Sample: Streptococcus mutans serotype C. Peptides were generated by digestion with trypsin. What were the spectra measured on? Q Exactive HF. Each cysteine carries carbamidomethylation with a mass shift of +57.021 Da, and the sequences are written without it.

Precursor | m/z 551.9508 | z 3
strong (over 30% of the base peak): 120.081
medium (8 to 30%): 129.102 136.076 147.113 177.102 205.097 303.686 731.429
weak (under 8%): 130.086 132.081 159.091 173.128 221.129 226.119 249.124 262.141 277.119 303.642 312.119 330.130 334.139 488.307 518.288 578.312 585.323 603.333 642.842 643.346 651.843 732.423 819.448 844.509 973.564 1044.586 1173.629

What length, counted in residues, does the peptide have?
Peptide length = 14 residues.

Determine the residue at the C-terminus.
K, that is, lysine.

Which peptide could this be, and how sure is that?
FGFEEAEIKDLLDK, 0.99

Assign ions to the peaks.
- 147.113: y1
- 262.141: y2
- 488.307: y4
- 603.333: y5
- 731.429: y6
- 844.509: y7
- 973.564: y8
- 1044.586: y9
- 1173.629: y10
- 651.843: y11^2
- 205.097: b2
- 129.102: y1-H2O
- 130.086: y1-NH3
- 585.323: y5-H2O
- 578.312: y10-H2O^2
- 642.842: y11-H2O^2
- 177.102: a2
- 249.124: internal FE-CO
- 277.119: internal FE
- 312.119: internal EEA-H2O
- 330.130: internal EEA
- 334.139: internal GFE
- 120.081: Imm-F
- 643.346: y11-H2O^2 isotope

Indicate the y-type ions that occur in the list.
y1, y2, y4, y5, y6, y7, y8, y9, y10 and y11.

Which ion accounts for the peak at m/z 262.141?
For m/z 262.141, the assignment is y2: the last 2 residues (DK), charge 1+.